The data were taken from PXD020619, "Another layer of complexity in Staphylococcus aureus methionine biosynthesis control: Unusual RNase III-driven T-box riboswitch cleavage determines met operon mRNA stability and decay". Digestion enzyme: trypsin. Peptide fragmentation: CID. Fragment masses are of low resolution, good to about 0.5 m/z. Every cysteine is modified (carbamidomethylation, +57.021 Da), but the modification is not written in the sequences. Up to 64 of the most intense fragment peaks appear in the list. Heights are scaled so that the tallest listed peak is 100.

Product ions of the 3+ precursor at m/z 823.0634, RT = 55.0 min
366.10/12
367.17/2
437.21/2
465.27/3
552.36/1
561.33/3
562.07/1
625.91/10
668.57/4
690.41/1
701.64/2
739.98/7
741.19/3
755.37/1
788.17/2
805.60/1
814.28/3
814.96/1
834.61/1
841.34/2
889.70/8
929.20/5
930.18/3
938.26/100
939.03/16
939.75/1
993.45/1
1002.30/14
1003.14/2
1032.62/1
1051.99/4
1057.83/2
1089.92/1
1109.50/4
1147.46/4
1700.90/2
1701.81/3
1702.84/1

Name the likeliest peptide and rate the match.
SYDVKPPAETEEQREAYLADR - firm, 99%

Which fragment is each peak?
m/z 366.10: b3
m/z 367.17: b3+i
m/z 437.21: a4
m/z 465.27: b4
m/z 625.91: y10(2+) or y16(3+)
m/z 668.57: y17(3+)
m/z 739.98: y19(3+)
m/z 889.70: y15(2+)
m/z 938.26: y16(2+)
m/z 1002.30: y17(2+)
m/z 1051.99: y18(2+)
m/z 1109.50: y19(2+)
m/z 1147.46: b20(2+)

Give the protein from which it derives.
2,3-bisphosphoglycerate-dependent phosphoglycerate mutase (gpmA, A6QJQ5), residues 116 to 136.

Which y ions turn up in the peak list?
y15, y16, y17, y18 and y19.

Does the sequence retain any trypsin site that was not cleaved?
Cleavage was missed after R14, for a total of 1.

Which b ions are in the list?
b3, b4 and b20.